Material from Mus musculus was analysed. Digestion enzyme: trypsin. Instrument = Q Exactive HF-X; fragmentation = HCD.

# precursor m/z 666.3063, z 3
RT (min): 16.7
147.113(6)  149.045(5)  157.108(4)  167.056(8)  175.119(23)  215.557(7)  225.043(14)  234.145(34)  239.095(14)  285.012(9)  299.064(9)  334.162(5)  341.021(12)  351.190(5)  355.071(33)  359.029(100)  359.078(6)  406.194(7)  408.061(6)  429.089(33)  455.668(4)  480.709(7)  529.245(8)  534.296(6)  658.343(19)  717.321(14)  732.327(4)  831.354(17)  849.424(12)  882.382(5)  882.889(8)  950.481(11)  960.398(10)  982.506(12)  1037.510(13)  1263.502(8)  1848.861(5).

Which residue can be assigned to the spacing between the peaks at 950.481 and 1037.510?
Between the peaks lies a gap of 87.029, matching serine (S), for which the residue mass is 87.032.

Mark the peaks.
147.113 y1
234.145 y2
406.194 y4
534.296 y5
849.424 y8
950.481 y9
1037.510 y10
529.245 b4
717.321 b6
831.354 b7
960.398 b8
480.709 b8²⁺
1263.502 b11
732.327 b13²⁺
882.382 b16²⁺
882.889 b16²⁺ isotope

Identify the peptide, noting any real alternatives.
REENTSNESTDVTKGDSK
Probability correct: 99%
Other candidates: none found

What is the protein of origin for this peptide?
Histone acetyltransferase p300 (Ep300, B2RWS6), residues 1528 to 1545.